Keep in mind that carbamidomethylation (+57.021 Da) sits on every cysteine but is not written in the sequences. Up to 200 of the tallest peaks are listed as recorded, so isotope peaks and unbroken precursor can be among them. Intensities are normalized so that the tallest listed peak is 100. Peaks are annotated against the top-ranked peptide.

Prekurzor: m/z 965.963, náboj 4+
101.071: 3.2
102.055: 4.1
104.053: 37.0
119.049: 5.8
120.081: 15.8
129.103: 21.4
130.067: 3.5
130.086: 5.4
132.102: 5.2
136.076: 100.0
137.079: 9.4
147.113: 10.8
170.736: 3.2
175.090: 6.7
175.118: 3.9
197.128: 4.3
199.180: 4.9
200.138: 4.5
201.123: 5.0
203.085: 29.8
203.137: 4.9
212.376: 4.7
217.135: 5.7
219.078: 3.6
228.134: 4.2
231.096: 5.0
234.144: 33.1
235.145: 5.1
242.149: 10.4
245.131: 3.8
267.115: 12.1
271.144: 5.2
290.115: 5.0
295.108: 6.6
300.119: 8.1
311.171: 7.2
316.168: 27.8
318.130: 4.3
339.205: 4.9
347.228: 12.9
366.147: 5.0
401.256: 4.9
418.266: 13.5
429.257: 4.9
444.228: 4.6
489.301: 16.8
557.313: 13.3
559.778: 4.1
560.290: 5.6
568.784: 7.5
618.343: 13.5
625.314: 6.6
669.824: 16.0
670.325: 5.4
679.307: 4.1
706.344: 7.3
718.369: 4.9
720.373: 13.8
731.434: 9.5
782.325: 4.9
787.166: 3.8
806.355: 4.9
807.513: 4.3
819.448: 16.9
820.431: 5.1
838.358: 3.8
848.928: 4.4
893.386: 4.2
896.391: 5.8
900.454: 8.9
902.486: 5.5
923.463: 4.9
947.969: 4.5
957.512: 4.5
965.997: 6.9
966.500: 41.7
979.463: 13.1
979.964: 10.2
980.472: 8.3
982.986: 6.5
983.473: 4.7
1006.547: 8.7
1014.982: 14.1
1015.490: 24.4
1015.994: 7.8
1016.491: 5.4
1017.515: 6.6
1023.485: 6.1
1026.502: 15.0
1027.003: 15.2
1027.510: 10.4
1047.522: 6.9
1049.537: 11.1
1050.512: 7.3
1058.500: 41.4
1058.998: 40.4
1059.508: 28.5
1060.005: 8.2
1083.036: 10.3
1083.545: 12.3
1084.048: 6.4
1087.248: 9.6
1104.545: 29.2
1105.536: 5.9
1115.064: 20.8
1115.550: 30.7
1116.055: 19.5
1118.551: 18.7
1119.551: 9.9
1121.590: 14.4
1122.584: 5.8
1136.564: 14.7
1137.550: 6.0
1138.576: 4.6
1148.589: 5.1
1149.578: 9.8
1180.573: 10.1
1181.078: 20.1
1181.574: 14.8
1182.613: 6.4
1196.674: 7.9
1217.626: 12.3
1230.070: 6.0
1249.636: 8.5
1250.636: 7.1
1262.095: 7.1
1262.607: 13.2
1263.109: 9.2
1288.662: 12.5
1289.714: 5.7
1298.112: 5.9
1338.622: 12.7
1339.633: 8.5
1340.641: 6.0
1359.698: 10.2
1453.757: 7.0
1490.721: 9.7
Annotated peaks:
ion	m/z
Imm-Q	101.071
Imm-E	102.055
Imm-M	104.053
Imm-F	120.081
y1-H2O	129.103
y1-NH3	130.086
Imm-Y	136.076
Imm-Y iso1	137.079
y1	147.113
a2	175.090
y4-NH3²⁺	201.123
b2	203.085
int ML-CO	217.135
int SM	219.078
int TE	231.096
y2	234.144
int LQ	242.149
int ML	245.131
int YM-CO	267.115
int SMA	290.115
int YM	295.108
int TES-H2O	300.119
b3	316.168
int TES	318.130
y3	347.228
int MAY	366.147
a4	401.256
y4	418.266
b4	429.257
y5	489.301
b5	557.313
y6	618.343
y13-H2O²⁺	718.369
b6	720.373
y7	731.434
b7	819.448
y15²⁺	848.928
b8-H2O	902.486
y17²⁺	979.463
y17²⁺ iso1	979.964
y17²⁺ iso2	980.472
y18-CH4SO²⁺	982.986
y9	1006.547
y18²⁺	1014.982
y18²⁺ iso1	1015.490
y18²⁺ iso2	1015.994
y18²⁺ iso3	1016.491
y19-CH4SO²⁺	1026.502
y19-CH4SO²⁺ iso1	1027.003
y19-CH4SO²⁺ iso2	1027.510
b9	1049.537
y19²⁺	1058.500
y19²⁺ iso1	1058.998
y19²⁺ iso2	1059.508
y19²⁺ iso3	1060.005
y10-NH3	1104.545
y20²⁺	1115.064
b10-H2O	1118.551
b10-H2O iso1	1119.551
y10	1121.590
b10	1136.564
y21²⁺	1180.573
y21²⁺ iso1	1181.078
y21²⁺ iso2	1181.574
y22²⁺	1262.095
y22²⁺ iso1	1262.607
y22²⁺ iso2	1263.109
b12	1338.622
b12 iso1	1339.633
b12 iso2	1340.641
y13	1453.757
Likeliest peptide: MAILQYVTESMAYMLSANM[Oxidation]DQGFKDFQIEAAISK - confident, 99%
PTMs: oxidation on M19 | Theoretical neutral mass: 3859.8181 Da | Explained intensity: 67% | Bonds covered: 25 of 33 | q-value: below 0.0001 | Source protein: Very long-chain specific acyl-CoA dehydrogenase, mitochondrial (Acadvl, P50544) | Organism: Mus musculus

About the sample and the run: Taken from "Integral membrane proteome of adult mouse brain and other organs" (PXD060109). The sample was taken from Mus musculus. Sample conditions: genotype: wild type; material: heart; extract: integral membrane fraction (carbonate-extracted); time: adult. Peptides were generated by digestion with trypsin.